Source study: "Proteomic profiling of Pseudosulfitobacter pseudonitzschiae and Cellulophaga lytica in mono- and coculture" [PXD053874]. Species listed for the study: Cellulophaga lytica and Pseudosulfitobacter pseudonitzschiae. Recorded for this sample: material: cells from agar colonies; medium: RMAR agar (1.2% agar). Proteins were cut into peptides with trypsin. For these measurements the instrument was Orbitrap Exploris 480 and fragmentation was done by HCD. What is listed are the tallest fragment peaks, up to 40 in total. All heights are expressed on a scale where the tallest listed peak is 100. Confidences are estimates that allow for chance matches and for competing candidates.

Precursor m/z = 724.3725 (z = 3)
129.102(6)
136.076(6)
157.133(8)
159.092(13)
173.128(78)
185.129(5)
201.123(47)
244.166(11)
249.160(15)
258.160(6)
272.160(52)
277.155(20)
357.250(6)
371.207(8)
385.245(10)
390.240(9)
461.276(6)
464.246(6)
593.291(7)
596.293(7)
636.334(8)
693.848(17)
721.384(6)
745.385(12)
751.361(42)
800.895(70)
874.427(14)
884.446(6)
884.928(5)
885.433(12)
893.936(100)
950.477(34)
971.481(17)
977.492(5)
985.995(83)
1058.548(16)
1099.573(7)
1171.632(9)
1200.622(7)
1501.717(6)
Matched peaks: 464.246 y4; 593.291 y5; 721.384 y6; 884.446 y7; 1099.573 y9; 636.334 y11^2; 693.848 y12^2; 1501.717 y13; 751.361 y13^2; 800.895 y14^2; 893.936 y15^2; 950.477 y16^2; 985.995 y17^2; 201.123 b2; 272.160 b3; 385.245 b4; 971.481 b9; 1200.622 b11; 884.928 y15-H2O^2; 173.128 a2; 244.166 a3; 357.250 a4; 157.133 internal-AL-CO; 185.129 internal-AL; 371.207 internal-ALW; 136.076 immonium Y; 159.092 immonium W
Suggested sequence: TVALWVDDATKSYKETTSR
P(correct): 99%
Close rivals: -
Modifications: none; Mass error: +2.3 ppm; Matched intensity: 83%; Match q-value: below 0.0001; Source protein: 4-hydroxyphenylpyruvate dioxygenase (Celly_1077, F0REV1); Stretches of unproven order: T1-V2, T16-R19